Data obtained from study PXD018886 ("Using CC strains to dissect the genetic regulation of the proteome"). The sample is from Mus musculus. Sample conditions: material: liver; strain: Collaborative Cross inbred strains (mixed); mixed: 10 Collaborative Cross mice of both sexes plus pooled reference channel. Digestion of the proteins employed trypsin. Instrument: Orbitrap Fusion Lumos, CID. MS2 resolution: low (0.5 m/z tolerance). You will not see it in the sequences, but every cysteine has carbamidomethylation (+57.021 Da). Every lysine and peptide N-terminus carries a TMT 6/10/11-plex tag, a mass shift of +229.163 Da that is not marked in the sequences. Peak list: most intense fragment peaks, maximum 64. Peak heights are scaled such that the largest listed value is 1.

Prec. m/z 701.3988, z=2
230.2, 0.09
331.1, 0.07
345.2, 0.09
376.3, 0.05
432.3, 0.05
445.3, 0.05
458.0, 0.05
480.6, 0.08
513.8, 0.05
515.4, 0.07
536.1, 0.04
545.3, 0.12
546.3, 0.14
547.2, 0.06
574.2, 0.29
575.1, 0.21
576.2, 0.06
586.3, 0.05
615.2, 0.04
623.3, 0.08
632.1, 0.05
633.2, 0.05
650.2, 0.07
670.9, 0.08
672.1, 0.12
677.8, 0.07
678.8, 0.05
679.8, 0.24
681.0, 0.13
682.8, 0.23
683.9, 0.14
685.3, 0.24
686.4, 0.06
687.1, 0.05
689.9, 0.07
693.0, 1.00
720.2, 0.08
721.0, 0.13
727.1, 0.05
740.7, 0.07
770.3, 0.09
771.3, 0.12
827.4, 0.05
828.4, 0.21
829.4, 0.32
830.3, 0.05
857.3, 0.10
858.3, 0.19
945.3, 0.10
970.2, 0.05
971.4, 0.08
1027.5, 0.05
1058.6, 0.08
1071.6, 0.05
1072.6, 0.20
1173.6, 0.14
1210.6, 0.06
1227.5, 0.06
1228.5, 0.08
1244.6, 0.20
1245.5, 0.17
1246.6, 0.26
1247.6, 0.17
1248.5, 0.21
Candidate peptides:
1) TGGEPVSLGSLR (near certain, 99%)
Modified residues: only the fixed ones
Mass error: +0.3 ppm
Matched intensity: 22%
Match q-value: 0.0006
Peptide ends: one end was not made by the enzyme
Order not shown by the fragments: P5-V6, S10-L11
Marked peaks: 432.3 is y4; 545.3 is y5; 632.1 is y6; 828.4 is y8; 1071.6 is y11; 536.1 is y11^2; 331.1 is b1; 445.3 is b3; 574.2 is b4; 770.3 is b6; 857.3 is b7; 1027.5 is b9; 1227.5 is b11; 615.2 is y6-17; 546.3 is a4; 829.4 is a7